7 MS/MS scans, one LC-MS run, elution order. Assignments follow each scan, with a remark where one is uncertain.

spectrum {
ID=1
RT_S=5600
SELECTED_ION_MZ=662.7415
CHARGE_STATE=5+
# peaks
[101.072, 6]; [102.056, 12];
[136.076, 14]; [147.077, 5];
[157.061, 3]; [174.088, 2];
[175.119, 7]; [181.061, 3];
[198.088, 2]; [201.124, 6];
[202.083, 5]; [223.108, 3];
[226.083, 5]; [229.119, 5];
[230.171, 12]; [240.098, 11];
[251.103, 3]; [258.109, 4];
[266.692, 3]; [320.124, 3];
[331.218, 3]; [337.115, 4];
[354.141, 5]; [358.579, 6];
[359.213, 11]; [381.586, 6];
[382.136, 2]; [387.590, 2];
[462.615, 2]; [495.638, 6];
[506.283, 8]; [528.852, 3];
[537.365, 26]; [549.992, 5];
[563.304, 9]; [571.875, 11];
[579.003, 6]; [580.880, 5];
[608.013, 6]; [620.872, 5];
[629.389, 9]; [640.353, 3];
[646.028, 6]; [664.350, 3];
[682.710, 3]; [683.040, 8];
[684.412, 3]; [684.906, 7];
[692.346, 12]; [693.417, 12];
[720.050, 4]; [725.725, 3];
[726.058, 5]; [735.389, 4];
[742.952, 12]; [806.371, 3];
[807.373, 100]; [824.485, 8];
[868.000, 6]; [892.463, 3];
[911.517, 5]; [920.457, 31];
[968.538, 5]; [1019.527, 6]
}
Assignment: [+229.1629]-EFGEDLVEQNSSYVQDS[+79.9663]PSK[+229.1629]K[+229.1629]R 99%
Chemical formula: C132[13C]12H229N33[15N]3O50P; Theoretical neutral mass: 3308.6535 Da; Error: +5.3 ppm; Share of listed intensity explained: 76%; Protein: mRNA cap guanine-N(7) methyltransferase (Rnmt, Q9D0L8); Species: Mus musculus
Assignments: 175.119 is y1 | 266.692 is y2++ | 537.365 is y5++ | 358.579 is y5+++ | 359.213 is b1 | 506.283 is b2 | 563.304 is b3 | 692.346 is b4 | 807.373 is b5 | 920.457 is b6 | 1019.527 is b7 | 528.852 is y5-NH3++ | 571.875 is y6-H3PO4++ | 629.389 is y7-H3PO4++ | 693.417 is y8-H3PO4++ | 742.952 is y9-H3PO4++ | 824.485 is y10-H3PO4++ | 868.000 is y11-H3PO4++ | 911.517 is y12-H3PO4++ | 968.538 is y13-H3PO4++ | 331.218 is a1 | 664.350 is a4 | 892.463 is a6 | 174.088 is int NS-CO | 201.124 is int DL-CO | 202.083 is int NS | 223.108 is int SY-CO | 229.119 is int DL | 240.098 is int EQ-H2O | 251.103 is int SY | 258.109 is int EQ | 101.072 is Imm-Q | 102.056 is Imm-E | 136.076 is Imm-Y | 230.171 is intact tag

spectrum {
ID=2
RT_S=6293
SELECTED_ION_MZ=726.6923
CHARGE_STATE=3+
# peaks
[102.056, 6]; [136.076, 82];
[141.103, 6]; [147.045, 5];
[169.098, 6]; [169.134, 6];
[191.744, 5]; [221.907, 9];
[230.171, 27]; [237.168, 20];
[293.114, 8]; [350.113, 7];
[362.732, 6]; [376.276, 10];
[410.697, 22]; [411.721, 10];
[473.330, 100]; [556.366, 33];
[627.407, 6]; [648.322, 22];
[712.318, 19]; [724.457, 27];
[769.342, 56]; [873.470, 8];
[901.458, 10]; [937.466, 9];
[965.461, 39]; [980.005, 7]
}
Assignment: [+229.1629]-GM[+15.9949]YDGPVYEVPAT[+79.9663]PK[+229.1629] 99%
Chemical formula: C90[13C]8H151N18[15N]2O31PS; Theoretical neutral mass: 2177.0522 Da; Error: +1.3 ppm; Share of listed intensity explained: 89%; Protein: Dihydropyrimidinase-related protein 1 (Crmp1, P97427); Species: Mus musculus
Assignments: 376.276 is y1 | 473.330 is y2 | 237.168 is y2++ | 411.721 is y5++ | 712.318 is b4 | 769.342 is b5 | 965.461 is b7 | 556.366 is y3-H3PO4 | 627.407 is y4-H3PO4 | 724.457 is y5-H3PO4 | 362.732 is y5-H3PO4++ | 648.322 is b4-CH4SO | 901.458 is b7-CH4SO | 937.466 is a7 | 141.103 is int PA-CO | 169.098 is int PA | 293.114 is int YE | 350.113 is int PAT[+79.9663] | 102.056 is Imm-E | 136.076 is Imm-Y | 230.171 is intact tag

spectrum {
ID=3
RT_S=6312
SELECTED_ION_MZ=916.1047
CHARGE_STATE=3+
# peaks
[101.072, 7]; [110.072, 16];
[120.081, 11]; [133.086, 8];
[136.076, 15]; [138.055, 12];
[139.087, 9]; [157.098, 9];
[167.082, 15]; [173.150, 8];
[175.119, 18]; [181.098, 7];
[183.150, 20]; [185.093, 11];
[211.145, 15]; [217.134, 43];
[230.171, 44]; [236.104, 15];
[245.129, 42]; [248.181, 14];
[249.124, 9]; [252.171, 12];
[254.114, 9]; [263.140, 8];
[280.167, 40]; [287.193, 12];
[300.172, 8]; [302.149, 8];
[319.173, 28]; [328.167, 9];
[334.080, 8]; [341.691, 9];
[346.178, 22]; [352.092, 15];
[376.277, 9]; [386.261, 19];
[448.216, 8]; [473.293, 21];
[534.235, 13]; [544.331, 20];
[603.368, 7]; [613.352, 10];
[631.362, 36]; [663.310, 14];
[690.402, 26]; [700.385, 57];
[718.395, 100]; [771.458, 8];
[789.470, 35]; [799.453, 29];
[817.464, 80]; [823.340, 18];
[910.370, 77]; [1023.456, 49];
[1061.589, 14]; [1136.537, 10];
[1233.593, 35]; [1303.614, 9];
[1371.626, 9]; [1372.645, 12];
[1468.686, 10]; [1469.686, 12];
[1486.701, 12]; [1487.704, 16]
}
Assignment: [+229.1629]-GVSASSVPFT[+79.9663]PSSPLLSC[+57.0215]SQEGSR 45%; or [+229.1629]-GVSASSVPFTPSS[+79.9663]PLLSC[+57.0215]SQEGSR 40%; or [+229.1629]-GVSASSVPFTPS[+79.9663]SPLLSC[+57.0215]SQEGSR 10%
The doubt is over which residue is modified.
Protein: ARF GTPase-activating protein GIT1 (Git1, Q68FF6); Species: Mus musculus
Assignments, taking the likeliest candidate: 175.119 is y1 | 319.173 is y3 | 448.216 is y4 | 663.310 is y6 | 823.340 is y7 | 910.370 is y8 | 1023.456 is y9 | 1136.537 is y10 | 1233.593 is y11 | 287.193 is b1 | 386.261 is b2 | 473.293 is b3 | 544.331 is b4 | 631.362 is b5 | 718.395 is b6 | 817.464 is b7 | 1061.589 is b9 | 302.149 is y3-NH3 | 1486.701 is y14-H2O | 613.352 is b5-H2O | 700.385 is b6-H2O | 799.453 is b7-H2O | 603.368 is a5 | 690.402 is a6 | 789.470 is a7 | 157.098 is int PS-CO | 167.082 is int PS-H2O | 183.150 is int PL-CO | 185.093 is int PS | 211.145 is int PL | 217.134 is int PF-CO | 245.129 is int PF | 101.072 is Imm-Q | 120.081 is Imm-F | 230.171 is intact tag | 1487.704 is y14-H2O isotope

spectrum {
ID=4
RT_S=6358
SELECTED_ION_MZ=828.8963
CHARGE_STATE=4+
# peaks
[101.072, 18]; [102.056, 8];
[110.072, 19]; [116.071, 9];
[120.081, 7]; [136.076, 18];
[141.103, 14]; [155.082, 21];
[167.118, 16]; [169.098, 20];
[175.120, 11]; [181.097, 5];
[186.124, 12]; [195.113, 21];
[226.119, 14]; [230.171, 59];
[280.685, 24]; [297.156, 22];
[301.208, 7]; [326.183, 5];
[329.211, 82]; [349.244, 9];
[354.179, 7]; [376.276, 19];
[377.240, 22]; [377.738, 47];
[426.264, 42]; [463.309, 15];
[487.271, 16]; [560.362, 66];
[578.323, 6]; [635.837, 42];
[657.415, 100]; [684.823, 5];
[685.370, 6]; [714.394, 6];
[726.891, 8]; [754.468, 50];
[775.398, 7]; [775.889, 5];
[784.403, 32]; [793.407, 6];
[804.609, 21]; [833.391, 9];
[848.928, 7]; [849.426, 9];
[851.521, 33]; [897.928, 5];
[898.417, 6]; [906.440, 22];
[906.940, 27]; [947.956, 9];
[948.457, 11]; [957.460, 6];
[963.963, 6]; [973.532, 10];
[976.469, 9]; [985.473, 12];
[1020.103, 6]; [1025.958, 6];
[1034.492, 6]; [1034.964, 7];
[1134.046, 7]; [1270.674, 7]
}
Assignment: [+229.1629]-FPVREDLS[+79.9663]DVT[+79.9663]DEDTGPAQPPPPSK[+229.1629] 75%; or [+229.1629]-FPVREDLS[+79.9663]DVTDEDT[+79.9663]GPAQPPPPSK[+229.1629] 20%
The doubt is over which residue is modified.
Protein: Rab-like protein 6 (Rabl6, Q5U3K5); Species: Mus musculus
Assignments, taking the likeliest candidate: 376.276 is y1 | 463.309 is y2 | 560.362 is y3 | 280.685 is y3++ | 657.415 is y4 | 329.211 is y4++ | 754.468 is y5 | 377.738 is y5++ | 851.521 is y6 | 426.264 is y6++ | 377.240 is b1 | 973.532 is b6 | 487.271 is b6++ | 684.823 is b9++ | 963.963 is y16-H2O++ | 578.323 is b8-H3PO4++ | 1270.674 is b9-H3PO4 | 635.837 is b9-H3PO4++ | 685.370 is b10-H3PO4++ | 833.391 is b12-H3PO4++ | 349.244 is a1 | 141.103 is int PA-CO | 155.082 is int GP | 167.118 is int PP-CO | 169.098 is int PA | 195.113 is int PP | 226.119 is int QP | 297.156 is int PAQ | 354.179 is int GPAQ | 101.072 is Imm-Q | 102.056 is Imm-E | 120.081 is Imm-F | 230.171 is intact tag

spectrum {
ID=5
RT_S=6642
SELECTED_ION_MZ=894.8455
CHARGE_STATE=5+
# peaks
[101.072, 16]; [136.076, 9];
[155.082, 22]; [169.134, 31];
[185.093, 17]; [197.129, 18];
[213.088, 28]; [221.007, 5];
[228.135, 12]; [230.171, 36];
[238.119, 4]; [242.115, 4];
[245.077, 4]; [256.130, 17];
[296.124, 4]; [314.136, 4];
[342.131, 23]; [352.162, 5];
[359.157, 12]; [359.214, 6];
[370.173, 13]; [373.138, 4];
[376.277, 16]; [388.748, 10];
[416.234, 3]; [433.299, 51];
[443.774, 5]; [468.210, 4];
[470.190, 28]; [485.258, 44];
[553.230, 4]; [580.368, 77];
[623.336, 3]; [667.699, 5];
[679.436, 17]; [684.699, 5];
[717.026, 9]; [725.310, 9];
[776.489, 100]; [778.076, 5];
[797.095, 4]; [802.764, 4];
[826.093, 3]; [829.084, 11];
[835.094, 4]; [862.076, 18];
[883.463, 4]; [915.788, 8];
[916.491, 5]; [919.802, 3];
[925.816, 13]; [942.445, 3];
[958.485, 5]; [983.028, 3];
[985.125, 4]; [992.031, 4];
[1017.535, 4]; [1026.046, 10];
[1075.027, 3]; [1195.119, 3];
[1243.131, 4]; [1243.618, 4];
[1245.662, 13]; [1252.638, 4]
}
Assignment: [+229.1629]-EGS[+79.9663]PLK[+229.1629]EESLAREDS[+79.9663]PLGSPGSQPGTPDEQPVFGK[+229.1629] 35%; or [+229.1629]-EGS[+79.9663]PLK[+229.1629]EES[+79.9663]LAREDSPLGSPGSQPGTPDEQPVFGK[+229.1629] 15%; or [+229.1629]-EGS[+79.9663]PLK[+229.1629]EESLAREDSPLGS[+79.9663]PGSQPGTPDEQPVFGK[+229.1629] 15%; or [+229.1629]-EGS[+79.9663]PLK[+229.1629]EESLAREDSPLGSPGSQPGT[+79.9663]PDEQPVFGK[+229.1629] 10%; or anything else 25%
The doubt is over which residue is modified.
Assignments, taking the likeliest candidate: 376.277 is y1 | 433.299 is y2 | 580.368 is y3 | 679.436 is y4 | 776.489 is y5 | 388.748 is y5++ | 1245.662 is y9 | 623.336 is y9++ | 359.214 is b1 | 416.234 is b2 | 485.258 is b3-H3PO4 | 1075.027 is b15-H3PO4++ | 155.082 is int PG | 169.134 is int PV-CO | 185.093 is int SP | 197.129 is int PV | 213.088 is int PD | 238.119 is int PGT-H2O | 242.115 is int GSP | 245.077 is int ED | 256.130 is int PGT | 296.124 is int TPD-H2O | 314.136 is int TPD | 342.131 is int PDE | 370.173 is int PGSQ | 373.138 is int DEQ | 468.210 is int PGTPD | 470.190 is int PDEQ | 101.072 is Imm-Q | 230.171 is intact tag

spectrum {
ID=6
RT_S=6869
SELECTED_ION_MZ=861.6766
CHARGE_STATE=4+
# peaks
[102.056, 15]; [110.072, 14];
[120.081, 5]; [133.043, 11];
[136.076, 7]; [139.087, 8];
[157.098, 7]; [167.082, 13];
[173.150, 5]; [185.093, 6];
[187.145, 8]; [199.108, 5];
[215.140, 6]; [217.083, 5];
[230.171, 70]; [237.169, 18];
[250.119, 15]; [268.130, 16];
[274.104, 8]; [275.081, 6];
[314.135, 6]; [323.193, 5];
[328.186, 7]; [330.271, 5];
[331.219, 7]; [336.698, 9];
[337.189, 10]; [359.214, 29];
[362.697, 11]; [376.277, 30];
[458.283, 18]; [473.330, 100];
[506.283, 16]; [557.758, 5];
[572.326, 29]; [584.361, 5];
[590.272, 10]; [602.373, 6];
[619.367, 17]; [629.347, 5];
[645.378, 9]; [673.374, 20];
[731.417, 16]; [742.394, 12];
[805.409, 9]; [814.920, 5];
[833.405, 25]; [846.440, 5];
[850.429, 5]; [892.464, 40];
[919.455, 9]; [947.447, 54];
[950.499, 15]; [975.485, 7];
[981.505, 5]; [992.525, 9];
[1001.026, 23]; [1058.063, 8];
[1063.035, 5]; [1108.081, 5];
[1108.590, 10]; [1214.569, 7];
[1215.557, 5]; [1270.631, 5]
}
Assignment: [+229.1629]-EVNTC[+57.0215]NPSTITGTLSRLS[+79.9663]LDEDEEPK[+229.1629] 45%; or [+229.1629]-EVNTC[+57.0215]NPSTITGTLS[+79.9663]RLSLDEDEEPK[+229.1629] 35%; or [+229.1629]-EVNTC[+57.0215]NPSTITGT[+79.9663]LSRLSLDEDEEPK[+229.1629] 10%
The doubt is over which residue is modified.
Protein: Adhesion G protein-coupled receptor B2 (Adgrb2, Q8CGM1); Species: Mus musculus
Assignments, taking the likeliest candidate: 376.277 is y1 | 473.330 is y2 | 237.169 is y2++ | 602.373 is y3 | 731.417 is y4 | 846.440 is y5 | 975.485 is y6 | 359.214 is b1 | 458.283 is b2 | 572.326 is b3 | 673.374 is b4 | 833.405 is b5 | 947.447 is b6 | 584.361 is y3-H2O | 814.920 is y12-H3PO4++ | 950.499 is y15-H3PO4++ | 1001.026 is y16-H3PO4++ | 1108.081 is y18-H3PO4++ | 1214.569 is b9-H2O | 1215.557 is b9-NH3 | 331.219 is a1 | 645.378 is a4 | 805.409 is a5 | 919.455 is a6 | 157.098 is int PS-CO | 167.082 is int PS-H2O | 185.093 is int PS | 187.145 is int TI-CO | 215.140 is int TI | 275.081 is int C[+57.0215]N | 102.056 is Imm-E | 133.043 is Imm-C(cam) | 230.171 is intact tag | 1108.590 is y18-H3PO4++ isotope

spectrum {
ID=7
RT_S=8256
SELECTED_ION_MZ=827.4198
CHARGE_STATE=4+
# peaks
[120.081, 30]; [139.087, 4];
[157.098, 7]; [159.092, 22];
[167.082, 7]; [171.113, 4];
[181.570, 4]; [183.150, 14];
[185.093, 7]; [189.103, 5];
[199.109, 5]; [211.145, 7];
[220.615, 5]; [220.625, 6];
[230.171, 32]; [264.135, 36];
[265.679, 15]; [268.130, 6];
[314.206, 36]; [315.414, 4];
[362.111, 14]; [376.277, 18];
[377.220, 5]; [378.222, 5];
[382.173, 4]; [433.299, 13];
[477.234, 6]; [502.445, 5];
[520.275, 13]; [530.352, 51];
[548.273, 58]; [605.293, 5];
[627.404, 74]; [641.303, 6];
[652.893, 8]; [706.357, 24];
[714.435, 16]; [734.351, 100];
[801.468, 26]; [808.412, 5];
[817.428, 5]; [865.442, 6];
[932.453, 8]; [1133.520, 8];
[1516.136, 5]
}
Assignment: [+229.1629]-SC[+57.0215]AWPTSNFSPLPPS[+79.9663]PPIM[+15.9949]ISSPPGK[+229.1629] 55%; or [+229.1629]-SC[+57.0215]AWPTSNFS[+79.9663]PLPPSPPIM[+15.9949]ISSPPGK[+229.1629] 30%; or anything else 15%
The doubt is over which residue is modified.
Protein: Protein enabled homolog (Enah, Q03173); Species: Mus musculus
Assignments, taking the likeliest candidate: 376.277 is y1 | 433.299 is y2 | 530.352 is y3 | 265.679 is y3++ | 627.404 is y4 | 314.206 is y4++ | 714.435 is y5 | 801.468 is y6 | 865.442 is y14++ | 477.234 is b2 | 548.273 is b3 | 734.351 is b4 | 932.453 is b6 | 1133.520 is b8 | 808.412 is y13-NH3++ | 520.275 is a3 | 706.357 is a4 | 157.098 is int SP-CO | 167.082 is int SP-H2O | 171.113 is int PT-CO | 183.150 is int PL-CO | 185.093 is int SP | 199.109 is int PT | 211.145 is int PL | 362.111 is int PPS[+79.9663] | 120.081 is Imm-F | 159.092 is Imm-W | 230.171 is intact tag

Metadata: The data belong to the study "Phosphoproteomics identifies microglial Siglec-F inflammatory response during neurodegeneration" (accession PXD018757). Organism: Mus musculus. The sample: method: TMT labelled, phosphopeptide enrichment, LC-MS/MS. Proteolysis: trypsin. Peptide fragmentation: HCD.